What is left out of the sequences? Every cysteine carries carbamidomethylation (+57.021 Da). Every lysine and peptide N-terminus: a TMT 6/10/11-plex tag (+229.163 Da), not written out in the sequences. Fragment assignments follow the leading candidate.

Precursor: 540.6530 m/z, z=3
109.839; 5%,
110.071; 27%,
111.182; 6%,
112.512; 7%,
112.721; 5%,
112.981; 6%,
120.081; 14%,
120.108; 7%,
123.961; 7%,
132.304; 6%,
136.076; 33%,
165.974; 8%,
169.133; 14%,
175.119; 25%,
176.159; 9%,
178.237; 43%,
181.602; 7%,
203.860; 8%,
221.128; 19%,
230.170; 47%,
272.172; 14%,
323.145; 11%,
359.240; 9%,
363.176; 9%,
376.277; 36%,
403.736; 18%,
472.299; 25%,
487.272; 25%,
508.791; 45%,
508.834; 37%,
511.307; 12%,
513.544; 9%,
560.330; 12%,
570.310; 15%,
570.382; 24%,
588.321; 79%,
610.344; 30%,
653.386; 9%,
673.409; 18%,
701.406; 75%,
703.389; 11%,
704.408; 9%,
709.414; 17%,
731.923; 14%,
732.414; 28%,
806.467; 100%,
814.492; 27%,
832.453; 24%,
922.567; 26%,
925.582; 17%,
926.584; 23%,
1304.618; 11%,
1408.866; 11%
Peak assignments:
mz,ion
175.119,y_1
359.240,y_3
610.344,y_5
709.414,y_6
806.467,y_7
403.736,y_7 2+
487.272,b_2
588.321,b_3
701.406,b_4
814.492,b_5
570.310,b_3-H2O
560.330,a_3
673.409,a_4
323.145,NHA internal
110.071,Imm-H
230.170,cleaved tag
Putative peptide: EQTLLPVNHALR, probability 99%
Elemental formula: C69[13C]4H123N20[15N]O20; Theoretical neutral mass: 1618.9358 Da; Mass error: +0.9 ppm; Bonds covered: 8 of 11; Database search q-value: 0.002; Source protein: Myotubularin phosphatase domain-containing protein (MTMR6, A0ABI7ZQK7); Protein positions: 610-621; Species: Felis catus; Observed mass: 1618.937 Da; Stretches of unproven order: E1-Q2, N8-H9, A10-L11

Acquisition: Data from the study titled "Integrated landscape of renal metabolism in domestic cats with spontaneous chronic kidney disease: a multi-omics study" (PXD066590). The sample originates from Felis catus. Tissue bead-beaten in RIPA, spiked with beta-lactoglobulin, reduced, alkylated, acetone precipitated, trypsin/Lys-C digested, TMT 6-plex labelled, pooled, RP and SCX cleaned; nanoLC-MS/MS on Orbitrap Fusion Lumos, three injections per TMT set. Experimental condition: material: kidney medulla. Protease for the digest: trypsin. These spectra were measured on Orbitrap Fusion Lumos.